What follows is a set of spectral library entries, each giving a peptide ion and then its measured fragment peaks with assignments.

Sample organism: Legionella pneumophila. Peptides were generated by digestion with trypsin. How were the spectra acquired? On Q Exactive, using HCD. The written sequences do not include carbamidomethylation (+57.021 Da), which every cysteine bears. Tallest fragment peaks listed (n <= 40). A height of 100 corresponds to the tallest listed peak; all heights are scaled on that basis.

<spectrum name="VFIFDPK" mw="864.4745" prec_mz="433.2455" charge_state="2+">
<productMz>101.060 109.065 110.072 111.081 113.060 115.076 120.081 123.081 129.103 130.087 132.102 136.076 139.076 143.118 147.113 151.076 153.091 166.087 169.086 207.113 209.129 213.497 219.150 221.092 226.155 229.155 233.165 235.108 244.166 247.145 261.160 302.364 359.193 360.229 362.172 376.187 506.262 523.256 619.346 766.415</productMz>
<height>2 3 2 2 2 4 49 4 13 2 2 3 2 2 10 2 2 2 5 3 2 3 50 3 13 5 10 2 100 27 7 2 5 2 2 7 9 3 28 14</height>
<assignment>"" "" "" "" "" "" "immonium F" "" "y1-H2O" "y1-NH3" "" "" "" "" "y1" "" "" "" "" "" "" "" "a2" "" "y2-H2O" "" "int. FI-CO" "" "y2" "b2" "int. FI" "" "y3" "b3" "" "int. IFD" "y4" "int. FIFD" "y5" "y6"</assignment>
</spectrum>
Probability correct: 99%

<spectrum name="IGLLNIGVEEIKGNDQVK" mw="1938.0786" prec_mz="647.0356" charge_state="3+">
<productMz>120.081 129.102 147.113 159.092 171.113 183.149 188.071 199.180 200.139 201.123 203.103 228.134 239.175 245.186 263.139 284.197 296.197 298.176 302.366 367.197 385.208 393.237 398.240 403.218 466.302 480.282 498.292 628.414 658.347 660.331 714.888 727.482 771.910 785.466 788.426 828.452 901.511 913.505 1159.594 1315.685</productMz>
<height>33 37 32 23 61 22 29 23 38 66 30 55 25 23 31 73 28 70 29 72 100 30 28 49 21 85 52 55 74 61 34 46 69 30 39 43 22 33 29 44</height>
<assignment>"" "y1-H2O" "y1" "" "b2" "" "" "" "" "" "" "" "" "" "" "b3" "" "" "" "" "" "" "int. GLLN" "" "" "" "" "" "y12++" "y6" "y13++" "" "y14++" "" "y7" "y15++" "y8" "y17++" "y10" "y12"</assignment>
</spectrum>
Probability correct: 99%